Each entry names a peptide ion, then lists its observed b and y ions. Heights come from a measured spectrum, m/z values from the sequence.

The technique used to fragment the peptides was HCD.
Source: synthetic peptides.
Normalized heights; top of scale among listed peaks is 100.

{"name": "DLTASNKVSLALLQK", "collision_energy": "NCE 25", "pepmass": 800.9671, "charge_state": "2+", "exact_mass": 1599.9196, "mz": [147.11, 229.12, 275.17, 330.17, 388.26, 401.20, 488.24, 501.34, 515.28, 550.80, 557.35, 572.38, 600.87, 602.28, 607.34, 636.39, 663.89, 685.46, 686.91, 727.91, 730.37, 743.45, 772.49, 829.44, 871.56, 916.47, 999.66, 1029.56, 1100.59, 1113.70, 1200.73, 1213.68, 1271.77, 1326.76, 1372.82, 1454.82], "height": [34, 29, 70, 27, 51, 13, 12, 35, 9, 41, 7, 27, 23, 7, 25, 44, 10, 13, 100, 2, 11, 55, 63, 47, 63, 14, 25, 13, 38, 26, 42, 36, 26, 44, 12, 13], "assignment": ["y1", "b2", "y2", "b3", "y3", "b4", "b5", "y4", "b10++", "b11++", "y10++", "y5", "y11++", "b6", "b12++", "y12++", "b13++", "y6", "y13++", "b14++", "b7", "y14++", "y7", "b8", "y8", "b9", "y9", "b10", "b11", "y10", "y11", "b12", "y12", "b13", "y13", "b14"]}

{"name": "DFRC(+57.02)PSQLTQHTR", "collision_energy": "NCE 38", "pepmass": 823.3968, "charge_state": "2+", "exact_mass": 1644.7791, "mz": [175.12, 263.10, 276.17, 413.23, 419.20, 541.28, 579.23, 614.30, 642.33, 755.42, 765.88, 891.38, 970.51, 1004.46, 1067.56, 1105.51, 1227.59, 1233.57, 1370.63], "height": [33, 11, 10, 7, 15, 8, 6, 7, 11, 11, 100, 6, 6, 6, 55, 4, 30, 13, 4], "assignment": ["y1", "b2", "y2", "y3", "b3", "y4", "b4", "y10++", "y5", "y6", "y12++", "b7", "y8", "b8", "y9", "b9", "y10", "b10", "b11"]}

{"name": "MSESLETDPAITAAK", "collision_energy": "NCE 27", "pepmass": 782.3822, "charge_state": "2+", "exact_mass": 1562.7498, "mz": [147.11, 218.15, 219.08, 289.19, 348.12, 390.23, 435.15, 503.32, 548.24, 565.31, 671.41, 673.35, 677.28, 786.44, 887.48, 893.36, 1016.53, 1129.61, 1174.53, 1216.64, 1345.68, 1432.72], "height": [8, 5, 17, 7, 13, 28, 16, 5, 8, 3, 62, 3, 7, 34, 80, 6, 100, 30, 5, 34, 7, 5], "assignment": ["y1", "y2", "b2", "y3", "b3", "y4", "b4", "y5", "b5", "y11++", "y7", "y13++", "b6", "y8", "y9", "b8", "y10", "y11", "b11", "y12", "y13", "y14"]}

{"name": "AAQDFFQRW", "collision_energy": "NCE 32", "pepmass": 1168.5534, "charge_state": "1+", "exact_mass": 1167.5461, "mz": [361.20, 386.17, 489.26, 533.24, 636.33, 680.30, 783.39, 964.46], "height": [6, 16, 5, 19, 5, 9, 100, 21], "assignment": ["y2", "b4", "y3", "b5", "y4", "b6", "y5", "b8"]}

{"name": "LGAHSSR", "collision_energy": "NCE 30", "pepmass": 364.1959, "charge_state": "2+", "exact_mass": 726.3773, "mz": [171.11, 175.12, 243.62, 262.15, 279.14, 307.65, 349.18, 486.24, 557.28, 614.30], "height": [26, 34, 100, 4, 25, 82, 64, 40, 20, 72], "assignment": ["b2", "y1", "y4++", "y2", "y5++", "y6++", "y3", "y4", "y5", "y6"]}

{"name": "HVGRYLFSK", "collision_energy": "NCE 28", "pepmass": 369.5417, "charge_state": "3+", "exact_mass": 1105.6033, "mz": [147.11, 225.63, 234.14, 237.13, 307.16, 363.71, 381.21, 435.75, 437.24, 480.76, 485.28, 494.30, 726.40], "height": [92, 34, 28, 42, 37, 57, 24, 84, 65, 42, 100, 33, 34], "assignment": ["y1", "b4++", "y2", "b2", "b5++", "b6++", "y3", "y7++", "b7++", "b8++", "y8++", "y4", "b6"]}

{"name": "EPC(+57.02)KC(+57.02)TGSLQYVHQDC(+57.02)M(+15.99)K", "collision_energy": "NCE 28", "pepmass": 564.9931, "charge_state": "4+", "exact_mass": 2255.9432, "mz": [147.11, 366.16, 417.67, 446.54, 454.18, 467.20, 528.24, 548.73, 569.21, 612.76, 624.28, 669.30, 677.62, 697.26, 712.32, 712.82, 741.33, 791.85, 834.32, 933.39, 1096.46], "height": [4, 2, 4, 4, 2, 4, 2, 11, 2, 18, 4, 100, 4, 3, 2, 13, 20, 2, 6, 3, 2], "assignment": ["y1", "y8+++", "y6++", "y10+++", "y3", "y7++", "y13+++", "y8++", "y4", "y9++", "y15+++", "y10++", "y16+++", "y5", "b12++", "y11++", "y12++", "y13++", "y6", "y7", "y8"]}

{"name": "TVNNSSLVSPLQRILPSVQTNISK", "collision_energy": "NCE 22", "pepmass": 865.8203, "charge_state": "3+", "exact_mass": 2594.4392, "mz": [147.11, 201.12, 315.17, 429.21, 487.27, 516.24, 678.40, 698.88, 716.36, 742.43, 755.42, 789.45, 811.96, 815.43, 847.50, 860.49, 891.02, 902.46, 940.55, 973.53, 997.09, 1040.61, 1084.13, 1086.62, 1141.15, 1198.17, 1622.92], "height": [1, 13, 6, 6, 12, 10, 2, 3, 7, 2, 14, 2, 33, 11, 34, 32, 100, 3, 66, 57, 36, 67, 30, 6, 19, 61, 2], "assignment": ["y1", "b2", "b3", "b4", "y9++", "b5", "y12++", "b13++", "b7", "y13++", "b14++", "y7", "b15++", "b8", "y15++", "b16++", "y16++", "b9", "y17++", "y9", "y18++", "y19++", "y20++", "y10", "y21++", "y22++", "b15"]}

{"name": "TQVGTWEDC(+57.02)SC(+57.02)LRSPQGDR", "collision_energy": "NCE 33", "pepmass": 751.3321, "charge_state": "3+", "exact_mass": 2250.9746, "mz": [175.12, 230.11, 329.18, 347.17, 572.28, 588.28, 659.31, 668.30, 725.81, 790.33, 883.37, 933.90, 953.41, 962.41, 1011.94], "height": [25, 90, 11, 1, 7, 2, 8, 36, 22, 31, 34, 19, 15, 100, 81], "assignment": ["y1", "b2", "b3", "y3", "y5", "y10++", "y6", "y11++", "y12++", "y13++", "y14++", "y15++", "b16++", "y16++", "y17++"]}

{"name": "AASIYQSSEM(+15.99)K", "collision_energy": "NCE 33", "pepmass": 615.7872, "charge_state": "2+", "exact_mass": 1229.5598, "mz": [143.08, 147.11, 230.11, 294.15, 343.20, 423.19, 444.69, 510.22, 580.27, 597.25, 725.31, 888.38, 1001.46, 1088.49], "height": [34, 12, 53, 23, 7, 5, 10, 19, 3, 50, 37, 100, 15, 13], "assignment": ["b2", "y1", "b3", "y2", "b4", "y3", "y7++", "y4", "y10++", "y5", "y6", "y7", "y8", "y9"]}

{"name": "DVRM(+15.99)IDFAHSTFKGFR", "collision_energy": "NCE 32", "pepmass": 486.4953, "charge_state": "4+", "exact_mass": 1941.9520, "mz": [175.12, 215.10, 254.16, 259.62, 322.19, 327.18, 327.69, 350.85, 371.20, 373.68, 379.21, 399.88, 421.73, 438.22, 490.26, 507.30, 518.24, 525.78, 576.96, 594.78, 599.31, 631.32, 654.37, 656.83, 713.37, 746.35, 755.42, 842.45, 893.42, 964.46], "height": [45, 15, 5, 13, 11, 23, 12, 11, 14, 14, 100, 17, 20, 6, 98, 22, 36, 42, 17, 10, 50, 16, 11, 42, 8, 38, 20, 43, 10, 9], "assignment": ["y1", "b2", "y4++", "b4++", "y2", "y8+++", "y5++", "y9+++", "b3", "b6++", "y3", "y10+++", "y7++", "y11+++", "y8++", "y4", "b4", "y9++", "y14+++", "b10++", "y10++", "b5", "y5", "y11++", "y12++", "b6", "y6", "y7", "b7", "b8"]}

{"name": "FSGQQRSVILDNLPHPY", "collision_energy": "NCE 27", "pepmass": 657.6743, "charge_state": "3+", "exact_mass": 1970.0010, "mz": [182.08, 235.11, 257.13, 279.13, 292.13, 313.67, 352.68, 396.19, 416.19, 420.19, 428.20, 445.73, 484.75, 502.27, 513.25, 541.29, 548.25, 558.81, 616.33, 626.33, 634.34, 673.35, 704.35, 712.39, 729.89, 740.37, 776.42, 778.41, 791.38, 840.45, 846.94, 855.40, 868.96, 890.45, 895.47, 912.47, 968.48, 1003.53, 1081.57, 1116.62, 1180.64, 1231.64, 1345.69, 1458.77], "height": [16, 46, 1, 82, 2, 1, 6, 24, 12, 5, 7, 60, 16, 40, 87, 7, 2, 10, 23, 16, 1, 15, 6, 8, 19, 40, 15, 1, 10, 7, 8, 89, 100, 71, 1, 78, 87, 44, 30, 5, 1, 4, 3, 4], "assignment": ["y1", "b2", "y4++", "y2", "b3", "y5++", "b6++", "b7++", "y3", "b4", "y7++", "b8++", "y8++", "b9++", "y4", "y9++", "b5", "b10++", "b11++", "y5", "y11++", "b12++", "b6", "y12++", "b13++", "y6", "y13++", "b14++", "b7", "y14++", "b15++", "y7", "y15++", "b8", "b16++", "y16++", "y8", "b9", "y9", "b10", "y10", "b11", "b12", "b13"]}

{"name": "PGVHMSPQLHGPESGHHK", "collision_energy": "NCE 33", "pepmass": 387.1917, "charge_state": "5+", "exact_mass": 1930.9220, "mz": [142.59, 147.11, 155.08, 196.11, 211.12, 239.63, 254.15, 261.63, 283.15, 284.17, 305.14, 353.67, 362.18, 381.19, 391.21, 396.19, 417.70, 421.23, 424.70, 441.89, 478.25, 493.23, 522.25, 571.28, 609.28, 662.33, 694.33, 791.38, 834.39, 848.40, 947.48, 985.46], "height": [3, 30, 55, 29, 4, 2, 15, 16, 11, 64, 42, 13, 44, 11, 100, 14, 15, 12, 14, 5, 20, 22, 19, 9, 36, 5, 27, 17, 18, 32, 9, 3], "assignment": ["y2++", "y1", "b2", "b4++", "y3++", "y4++", "b3", "b5++", "y5++", "y2", "b6++", "b7++", "b10+++", "b11+++", "b4", "y7++", "b8++", "y3", "y8++", "y12+++", "y4", "y9++", "b5", "b11++", "b6", "y12++", "y6", "y7", "b8", "y8", "b9", "y9"]}

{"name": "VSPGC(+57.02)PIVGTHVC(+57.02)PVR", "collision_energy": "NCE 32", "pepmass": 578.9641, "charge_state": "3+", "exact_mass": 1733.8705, "mz": [175.12, 187.11, 371.24, 384.20, 463.24, 512.77, 531.27, 569.31, 617.84, 630.34, 697.86, 726.37, 767.40, 774.89, 818.41, 868.45, 925.47, 1024.54, 1137.62, 1234.67], "height": [6, 10, 5, 8, 8, 23, 16, 8, 100, 13, 15, 23, 12, 20, 1, 6, 28, 22, 3, 16], "assignment": ["y1", "b2", "y3", "y6++", "y8++", "y9++", "y4", "y10++", "y11++", "y5", "y12++", "y13++", "y6", "y14++", "y15++", "y7", "y8", "y9", "y10", "y11"]}